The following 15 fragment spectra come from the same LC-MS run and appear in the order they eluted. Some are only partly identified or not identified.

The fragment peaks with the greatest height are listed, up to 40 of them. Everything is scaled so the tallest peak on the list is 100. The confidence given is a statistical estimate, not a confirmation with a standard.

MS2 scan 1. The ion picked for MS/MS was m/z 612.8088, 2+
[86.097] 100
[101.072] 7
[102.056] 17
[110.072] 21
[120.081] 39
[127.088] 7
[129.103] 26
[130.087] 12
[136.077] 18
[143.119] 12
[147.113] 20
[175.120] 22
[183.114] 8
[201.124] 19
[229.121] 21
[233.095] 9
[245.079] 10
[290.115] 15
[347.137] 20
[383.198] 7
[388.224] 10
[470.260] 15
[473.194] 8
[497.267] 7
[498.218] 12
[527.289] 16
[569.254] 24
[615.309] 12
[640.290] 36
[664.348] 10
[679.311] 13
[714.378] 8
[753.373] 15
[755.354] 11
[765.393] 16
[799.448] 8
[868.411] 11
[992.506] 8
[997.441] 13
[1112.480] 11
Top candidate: [Formyl]-GFGGITHGPPEK
Confidence in the match: probable, 85%
Runners-up: something else (unlikely, 15%)
Chemical formula: C55H81N15O17; Protein match: Very long-chain specific acyl-CoA dehydrogenase, mitochondrial (ACADVL, P49748); Residues the ladder does not order: G1-F2, P9-E11
Peak assignments: immonium L/I at 86.097; immonium F at 120.081; y1-H2O at 129.103; immonium H at 110.072; y1 at 147.113; b4 at 347.137; immonium E at 102.056; y5 at 527.289; y7 at 765.393; b3 at 290.115; y4 at 470.260; y1-NH3 at 130.087; b8 at 755.354; y6 at 664.348; b2 at 233.095; y10 at 992.506; y7++ at 383.198

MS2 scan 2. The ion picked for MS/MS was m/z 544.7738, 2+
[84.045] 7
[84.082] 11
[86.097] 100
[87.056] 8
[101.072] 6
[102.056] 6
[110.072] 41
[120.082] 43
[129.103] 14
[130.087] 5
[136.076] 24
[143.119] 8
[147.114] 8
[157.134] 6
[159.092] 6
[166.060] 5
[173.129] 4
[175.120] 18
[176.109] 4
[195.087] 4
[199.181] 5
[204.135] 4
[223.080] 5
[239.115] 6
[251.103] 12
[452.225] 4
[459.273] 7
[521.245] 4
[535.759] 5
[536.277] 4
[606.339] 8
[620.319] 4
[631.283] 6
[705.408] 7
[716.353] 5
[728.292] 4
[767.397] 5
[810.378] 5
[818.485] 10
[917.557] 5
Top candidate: [Formyl]-HGVFVGSAMR
Confidence in the match: likely, 70%
Runners-up: something else (unlikely, 30%)
Peak assignments: immonium F at 120.082; immonium H at 110.072; y1 at 175.120; b2 at 223.080; prec-H2O++ at 535.759; y7 at 767.397; b1 at 166.060; y5 at 521.245; a2 at 195.087; y6 at 620.319

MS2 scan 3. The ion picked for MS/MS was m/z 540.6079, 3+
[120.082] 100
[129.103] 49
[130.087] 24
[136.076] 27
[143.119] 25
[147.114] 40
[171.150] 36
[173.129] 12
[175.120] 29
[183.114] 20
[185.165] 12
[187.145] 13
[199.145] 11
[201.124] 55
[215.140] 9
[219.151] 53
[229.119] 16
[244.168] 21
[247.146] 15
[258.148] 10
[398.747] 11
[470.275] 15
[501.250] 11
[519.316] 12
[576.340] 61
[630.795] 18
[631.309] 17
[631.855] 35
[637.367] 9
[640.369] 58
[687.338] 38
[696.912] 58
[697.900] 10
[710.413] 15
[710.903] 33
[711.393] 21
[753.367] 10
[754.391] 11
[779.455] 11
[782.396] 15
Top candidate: FVLSSGK[Methyl]FYGDEEK
Confidence in the match: unlikely, 20%
Runners-up: FVLSSGKFYGDE[Methyl]EK (unlikely, 10%); FVLSSGKFYGD[Methyl]EEK (unlikely, 5%); something else (likely, 65%)
Positional isomers that this scan does not fully resolve.
Peak assignments for the leading candidate: immonium F at 120.082; a2 at 219.151; y1-H2O at 129.103; y1 at 147.114; y12++ at 687.338; immonium Y at 136.076; y1-NH3 at 130.087; y11++ at 630.795; b2 at 247.146; y2-H2O at 258.148

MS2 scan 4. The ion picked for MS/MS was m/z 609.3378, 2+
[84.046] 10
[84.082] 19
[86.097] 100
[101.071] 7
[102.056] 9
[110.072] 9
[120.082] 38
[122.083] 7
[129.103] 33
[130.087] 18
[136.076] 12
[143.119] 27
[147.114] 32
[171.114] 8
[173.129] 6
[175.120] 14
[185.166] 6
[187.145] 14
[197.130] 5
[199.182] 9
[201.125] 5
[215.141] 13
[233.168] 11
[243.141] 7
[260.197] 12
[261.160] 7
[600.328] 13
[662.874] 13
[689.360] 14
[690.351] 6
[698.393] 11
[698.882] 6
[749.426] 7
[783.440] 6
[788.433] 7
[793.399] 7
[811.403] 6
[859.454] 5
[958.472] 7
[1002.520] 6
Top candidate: EQK[Methyl]FYTFLK
Confidence in the match: unlikely, 25%
Runners-up: E[Methyl]QKFYTFLK (unlikely, 10%); something else (likely, 65%)
Positional isomers that this scan does not fully resolve.
Peak assignments for the leading candidate: immonium L/I at 86.097; immonium F at 120.082; y1-H2O at 129.103; y1 at 147.114; immonium K-NH3 at 84.082; y1-NH3 at 130.087; prec-H2O++ at 600.328; immonium Y at 136.076; y2 at 260.197; immonium E-H2O at 84.046; a1 at 102.056; internal FL at 261.160; immonium Q at 101.071; b6-H2O at 793.399; b7 at 958.472; b6 at 811.403

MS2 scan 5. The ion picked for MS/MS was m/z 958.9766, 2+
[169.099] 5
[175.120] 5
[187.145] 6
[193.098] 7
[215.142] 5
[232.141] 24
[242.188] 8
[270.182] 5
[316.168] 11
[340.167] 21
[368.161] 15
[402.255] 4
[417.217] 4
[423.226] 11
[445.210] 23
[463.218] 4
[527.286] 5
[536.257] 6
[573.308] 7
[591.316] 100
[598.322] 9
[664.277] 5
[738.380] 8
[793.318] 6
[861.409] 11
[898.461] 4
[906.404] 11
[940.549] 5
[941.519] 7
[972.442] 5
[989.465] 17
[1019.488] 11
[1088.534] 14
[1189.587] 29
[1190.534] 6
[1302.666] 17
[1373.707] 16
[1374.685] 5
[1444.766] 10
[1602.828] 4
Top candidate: K[Formyl]LEEEQIILEDQNC[Carbamidomethyl]K
Confidence in the match: unlikely, 30%
Runners-up: something else (likely, 70%)
Peak assignments: y8 at 1019.488; y7 at 906.404; a2 at 242.188; y6 at 793.318; b2 at 270.182; y5 at 664.277; b7 at 898.461

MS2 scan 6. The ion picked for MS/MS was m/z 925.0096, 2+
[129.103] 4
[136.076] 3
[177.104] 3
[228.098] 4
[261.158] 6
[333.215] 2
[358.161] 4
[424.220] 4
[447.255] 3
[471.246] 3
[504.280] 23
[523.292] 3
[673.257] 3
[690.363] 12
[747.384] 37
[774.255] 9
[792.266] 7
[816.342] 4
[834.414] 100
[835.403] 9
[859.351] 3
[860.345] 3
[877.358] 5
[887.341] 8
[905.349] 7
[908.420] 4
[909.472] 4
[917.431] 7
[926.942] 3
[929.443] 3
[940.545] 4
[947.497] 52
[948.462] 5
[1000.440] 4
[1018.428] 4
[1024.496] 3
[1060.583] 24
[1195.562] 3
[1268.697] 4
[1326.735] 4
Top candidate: LEDLIVK[Methyl]DGLTDVYNK
Confidence in the match: unlikely, 35%
Runners-up: something else (likely, 65%)
Peak assignments: y2 at 261.158; y1-H2O at 129.103; y8 at 909.472; b8 at 940.545; y3 at 424.220; b3 at 358.161; b12 at 1326.735; immonium Y at 136.076; b4 at 471.246; y9 at 1024.496; y4 at 523.292

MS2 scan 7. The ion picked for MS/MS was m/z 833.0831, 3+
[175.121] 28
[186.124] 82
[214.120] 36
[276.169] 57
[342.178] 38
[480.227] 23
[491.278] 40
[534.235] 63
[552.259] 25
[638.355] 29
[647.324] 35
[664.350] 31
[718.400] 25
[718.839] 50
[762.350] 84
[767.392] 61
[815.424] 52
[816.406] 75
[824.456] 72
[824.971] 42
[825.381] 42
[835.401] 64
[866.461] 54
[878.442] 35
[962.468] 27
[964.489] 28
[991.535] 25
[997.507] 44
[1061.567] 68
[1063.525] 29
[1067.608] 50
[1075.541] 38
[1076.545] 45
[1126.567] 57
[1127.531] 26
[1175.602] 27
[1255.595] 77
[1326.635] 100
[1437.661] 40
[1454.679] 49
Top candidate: VSGQGLH[Carbamidomethyl]EGHTFEPAEFIIDTR
Confidence in the match: unlikely, 15%
Runners-up: VSGQGLHEGH[Carbamidomethyl]TFEPAEFIIDTR (unlikely, 15%); VSGQGLHEGHTFE[Carbamidomethyl]PAEFIIDTR (unlikely, 5%); something else (likely, 65%)
Positional isomers that this scan does not fully resolve.
Peak assignments for the leading candidate: y9 at 1061.567; y2 at 276.169; b13++ at 718.839; y18++ at 1063.525; y1 at 175.121

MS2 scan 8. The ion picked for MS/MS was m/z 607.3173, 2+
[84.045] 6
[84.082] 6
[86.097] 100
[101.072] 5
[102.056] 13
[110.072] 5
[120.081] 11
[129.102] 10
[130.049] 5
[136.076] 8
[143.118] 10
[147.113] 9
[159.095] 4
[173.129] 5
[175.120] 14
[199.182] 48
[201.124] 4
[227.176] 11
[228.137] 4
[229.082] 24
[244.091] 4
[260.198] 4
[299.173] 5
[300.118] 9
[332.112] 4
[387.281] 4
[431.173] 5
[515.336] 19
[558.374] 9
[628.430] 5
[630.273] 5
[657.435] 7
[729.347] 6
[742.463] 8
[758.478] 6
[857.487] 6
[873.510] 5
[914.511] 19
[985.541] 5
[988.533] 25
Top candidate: [Formyl]-AEAGDNLGALVR
Confidence in the match: probable, 85%
Runners-up: something else (unlikely, 15%)
Chemical formula: C50H84N16O19; Protein match: Elongation factor Tu, mitochondrial (TUFM, P49411); Residues the ladder does not order: A1-E2, N6-L7, G8-V11
Peak assignments: immonium L/I at 86.097; b2 at 229.082; y5 at 515.336; y9 at 914.511; y1 at 175.120; immonium E at 102.056; b3 at 300.118; y7 at 742.463; immonium E-H2O at 84.045; y8 at 857.487; y10 at 985.541; internal NL at 228.137

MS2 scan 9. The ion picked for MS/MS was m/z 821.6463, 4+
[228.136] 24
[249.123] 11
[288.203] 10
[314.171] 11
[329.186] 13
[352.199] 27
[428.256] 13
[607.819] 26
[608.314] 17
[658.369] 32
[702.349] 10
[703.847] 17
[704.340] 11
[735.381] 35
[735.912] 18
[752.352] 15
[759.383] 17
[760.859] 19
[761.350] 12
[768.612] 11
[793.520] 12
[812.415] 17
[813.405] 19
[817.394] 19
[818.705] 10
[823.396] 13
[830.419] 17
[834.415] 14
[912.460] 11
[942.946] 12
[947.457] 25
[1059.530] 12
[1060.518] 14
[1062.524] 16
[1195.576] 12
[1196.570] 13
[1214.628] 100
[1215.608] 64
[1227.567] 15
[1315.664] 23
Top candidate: TIHMTFVPDEEVGGHQGM[Oxidation]ELFVQRPEFH
Confidence in the match: probable, 90%
Runners-up: nothing close
Chemical formula: C146H215N39O44S2; Protein match: Aminoacylase-1 (ACY1, Q03154); Residues the ladder does not order: T1-H3, M4-V7, P8-V12, G13-H15, Q16-L20, Q23-H28
Peak assignments: b3 at 352.199; y13++ at 817.394; y6 at 813.405; b7 at 830.419; b7-H2O at 812.415; y21++ at 1227.567; y16++ at 942.946; y8 at 1059.530; y7 at 912.460; y21+++ at 818.705

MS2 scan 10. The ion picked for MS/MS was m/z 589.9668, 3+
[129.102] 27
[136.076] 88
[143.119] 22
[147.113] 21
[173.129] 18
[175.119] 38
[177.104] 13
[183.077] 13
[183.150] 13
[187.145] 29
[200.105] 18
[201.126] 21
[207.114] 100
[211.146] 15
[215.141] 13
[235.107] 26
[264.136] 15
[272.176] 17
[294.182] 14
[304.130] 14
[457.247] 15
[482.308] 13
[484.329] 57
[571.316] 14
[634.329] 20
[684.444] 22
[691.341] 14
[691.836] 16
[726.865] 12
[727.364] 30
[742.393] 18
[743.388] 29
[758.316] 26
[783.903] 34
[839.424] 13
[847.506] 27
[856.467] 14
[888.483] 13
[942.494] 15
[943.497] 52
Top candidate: [Carbamidomethyl]-GWDENVYYTVPLVR
Confidence in the match: unlikely, 35%
Runners-up: something else (likely, 65%)
Peak assignments: immonium Y at 136.076; y4 at 484.329; y1 at 175.119; y7 at 847.506; b6 at 758.316; y6 at 684.444

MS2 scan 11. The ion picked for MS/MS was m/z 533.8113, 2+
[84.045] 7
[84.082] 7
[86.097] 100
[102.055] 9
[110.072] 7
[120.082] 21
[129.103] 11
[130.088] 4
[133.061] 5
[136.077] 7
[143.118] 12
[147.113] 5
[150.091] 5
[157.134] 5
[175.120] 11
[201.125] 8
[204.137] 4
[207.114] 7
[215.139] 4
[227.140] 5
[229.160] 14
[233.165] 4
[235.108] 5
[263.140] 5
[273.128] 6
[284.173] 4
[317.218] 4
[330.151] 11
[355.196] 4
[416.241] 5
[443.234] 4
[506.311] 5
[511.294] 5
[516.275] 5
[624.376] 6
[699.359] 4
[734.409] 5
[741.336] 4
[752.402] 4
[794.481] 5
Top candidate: [Formyl]-MLGILVQHK
Confidence in the match: likely, 70%
Runners-up: something else (unlikely, 30%)
Peak assignments: immonium L/I at 86.097; b3 at 330.151; y1-H2O at 129.103; immonium K-NH3 at 84.082; immonium H at 110.072; immonium Q-NH3 at 84.045; b2 at 273.128; y4 at 511.294; y1 at 147.113; y1-NH3 at 130.088; b4 at 443.234; y2 at 284.173

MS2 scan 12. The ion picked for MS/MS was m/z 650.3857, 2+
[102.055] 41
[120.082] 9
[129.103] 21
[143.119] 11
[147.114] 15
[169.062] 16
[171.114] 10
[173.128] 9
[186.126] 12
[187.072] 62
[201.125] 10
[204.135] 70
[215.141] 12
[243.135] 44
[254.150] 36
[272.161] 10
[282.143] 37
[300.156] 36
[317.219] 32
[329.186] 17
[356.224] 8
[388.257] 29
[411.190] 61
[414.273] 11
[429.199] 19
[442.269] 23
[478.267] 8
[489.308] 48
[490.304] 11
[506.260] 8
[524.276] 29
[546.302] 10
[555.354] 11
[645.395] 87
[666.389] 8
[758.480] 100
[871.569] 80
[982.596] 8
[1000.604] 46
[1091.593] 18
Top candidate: EGLELLK[Formyl]TAIGK
Confidence in the match: probable, 90%
Runners-up: nothing close
Chemical formula: C58H102N14O19; Protein match: Alpha-enolase (ENO1, P06733); Residues the ladder does not order: E1-G2
Peak assignments: y7 at 758.480; y6 at 645.395; y8 at 871.569; y2 at 204.135; b2 at 187.072; b4-H2O at 411.190; y5 at 489.308; y9 at 1000.604; internal LE at 243.135; a1 at 102.055; b3-H2O at 282.143; b3 at 300.156; y3 at 317.219; y4 at 388.257; b5-H2O at 524.276; internal LK[Formyl]TA at 442.269; y1-H2O at 129.103; b4 at 429.199; internal K[Formyl]TA at 329.186; b2-H2O at 169.062; y1 at 147.114; internal LE-CO at 215.141; y2-H2O at 186.126; internal GL-CO at 143.119; a3 at 272.161; internal GL at 171.114; y9-H2O at 982.596

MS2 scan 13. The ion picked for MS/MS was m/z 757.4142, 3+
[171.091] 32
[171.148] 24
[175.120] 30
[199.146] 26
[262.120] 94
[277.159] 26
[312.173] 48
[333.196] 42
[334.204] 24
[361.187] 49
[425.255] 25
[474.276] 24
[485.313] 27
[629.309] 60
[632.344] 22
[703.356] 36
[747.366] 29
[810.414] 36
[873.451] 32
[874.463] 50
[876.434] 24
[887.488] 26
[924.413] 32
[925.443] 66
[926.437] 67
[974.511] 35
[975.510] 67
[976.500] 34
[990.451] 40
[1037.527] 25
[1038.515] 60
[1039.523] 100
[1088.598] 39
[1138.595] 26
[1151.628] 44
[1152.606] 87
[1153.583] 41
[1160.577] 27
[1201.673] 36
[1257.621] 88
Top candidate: VVFIAAPTITPGLNEDESLQR
Confidence in the match: probable, 90%
Runners-up: nothing close
Chemical formula: C101H164N26O33; Protein match: Peripheral plasma membrane protein CASK (CASK, O14936); Residues the ladder does not order: F3-T10, G12-L13, N14-E15, E17-Q20
Peak assignments: y11 at 1257.621; y11++ at 629.309; y8 at 990.451; y1 at 175.120; y6 at 747.366; y10 at 1160.577; b2 at 199.146; a2 at 171.148; y5 at 632.344

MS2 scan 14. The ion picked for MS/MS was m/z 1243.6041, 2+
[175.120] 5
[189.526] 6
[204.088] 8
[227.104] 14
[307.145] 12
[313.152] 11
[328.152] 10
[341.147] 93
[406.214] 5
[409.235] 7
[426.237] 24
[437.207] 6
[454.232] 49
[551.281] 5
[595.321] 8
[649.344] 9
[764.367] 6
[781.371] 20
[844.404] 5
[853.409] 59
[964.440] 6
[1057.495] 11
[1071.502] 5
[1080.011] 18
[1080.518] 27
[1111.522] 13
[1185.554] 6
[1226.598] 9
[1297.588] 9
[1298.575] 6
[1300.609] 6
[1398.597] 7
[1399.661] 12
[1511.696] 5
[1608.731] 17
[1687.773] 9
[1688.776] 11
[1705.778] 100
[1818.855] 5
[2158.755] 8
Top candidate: [Formyl]-DAIPENLPPLTADFAEDKDVC[Carbamidomethyl]K
Confidence in the match: possible, 55%
Runners-up: something else (possible, 45%)
Peak assignments: y15 at 1705.778; internal PEN at 341.147; y15++ at 853.409; internal IPEN at 454.232; y19++ iso1 at 1080.518; b7 at 781.371; y19++ at 1080.011; y14 at 1608.731; internal PE at 227.104; y9 at 1111.522; y2 at 307.145; y15-NH3 at 1688.776; b3 at 328.152; y5 at 649.344; y15-H2O at 1687.773; y11 at 1297.588; y12 at 1398.597; y8 at 964.440; y6 at 764.367; y13 at 1511.696; y3 at 406.214; y15-H2O++ at 844.404; internal PENLP at 551.281; y19-NH3++ at 1071.502

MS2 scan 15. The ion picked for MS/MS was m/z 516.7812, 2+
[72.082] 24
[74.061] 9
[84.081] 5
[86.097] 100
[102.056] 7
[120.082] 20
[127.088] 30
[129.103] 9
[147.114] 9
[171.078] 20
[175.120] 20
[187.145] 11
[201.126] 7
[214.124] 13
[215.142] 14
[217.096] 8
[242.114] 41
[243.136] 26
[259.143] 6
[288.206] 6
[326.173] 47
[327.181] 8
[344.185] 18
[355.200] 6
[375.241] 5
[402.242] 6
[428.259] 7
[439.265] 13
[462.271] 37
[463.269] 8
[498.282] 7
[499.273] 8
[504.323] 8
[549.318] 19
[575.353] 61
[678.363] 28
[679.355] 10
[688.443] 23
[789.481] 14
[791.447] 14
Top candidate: [Formyl]-AAALEFLNR
Confidence in the match: probable, 85%
Runners-up: something else (unlikely, 15%)
Chemical formula: C46H73N13O14; Protein match: Stress-induced-phosphoprotein 1 (STIP1, P31948); Residues the ladder does not order: A1-A2, F6-N8
Peak assignments: immonium L/I at 86.097; b3 at 242.114; y5 at 678.363; b2 at 171.078; y1 at 175.120; immonium F at 120.082; y4 at 549.318; y6 at 791.447; immonium E at 102.056; b4 at 355.200

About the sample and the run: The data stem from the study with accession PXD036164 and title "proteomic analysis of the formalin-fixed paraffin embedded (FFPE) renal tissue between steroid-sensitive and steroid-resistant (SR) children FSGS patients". Organism of origin: Homo sapiens. Conditions of this sample: material: kidney biopsy, formalin-fixed paraffin-embedded; clinical group: focal segmental glomerulosclerosis (children). Protein digestion was performed with trypsin. Data were collected with HCD fragmentation on Q Exactive HF.